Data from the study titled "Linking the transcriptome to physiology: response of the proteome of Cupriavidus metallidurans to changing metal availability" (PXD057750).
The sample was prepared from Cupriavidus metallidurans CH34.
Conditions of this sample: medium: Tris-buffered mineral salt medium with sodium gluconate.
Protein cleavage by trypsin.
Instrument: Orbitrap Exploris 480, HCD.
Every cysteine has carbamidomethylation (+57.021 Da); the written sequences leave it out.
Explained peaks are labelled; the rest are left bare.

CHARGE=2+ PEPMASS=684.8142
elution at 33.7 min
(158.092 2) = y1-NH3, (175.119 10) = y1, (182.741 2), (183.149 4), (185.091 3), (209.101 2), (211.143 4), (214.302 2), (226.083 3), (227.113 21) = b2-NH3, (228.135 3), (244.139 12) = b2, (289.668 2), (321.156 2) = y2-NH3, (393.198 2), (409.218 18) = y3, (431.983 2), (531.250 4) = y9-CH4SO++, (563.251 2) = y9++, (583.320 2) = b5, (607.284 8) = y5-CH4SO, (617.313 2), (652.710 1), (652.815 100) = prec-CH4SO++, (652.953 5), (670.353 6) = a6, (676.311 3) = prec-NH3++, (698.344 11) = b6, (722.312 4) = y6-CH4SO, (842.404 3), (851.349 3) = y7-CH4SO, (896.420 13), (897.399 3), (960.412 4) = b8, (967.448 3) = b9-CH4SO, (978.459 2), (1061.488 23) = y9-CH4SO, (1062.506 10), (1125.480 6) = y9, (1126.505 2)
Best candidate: SRPIEDM[+15.9949]DAYR
Confidence in the match: confident, 99%
Formula: C56H89N17O21S; Theoretical neutral mass: 1367.6140 Da; Precursor error: -0.1 ppm; Organism: Cupriavidus metallidurans; Neutral mass: 1367.614 Da; Peptide ends: one end was not made by the enzyme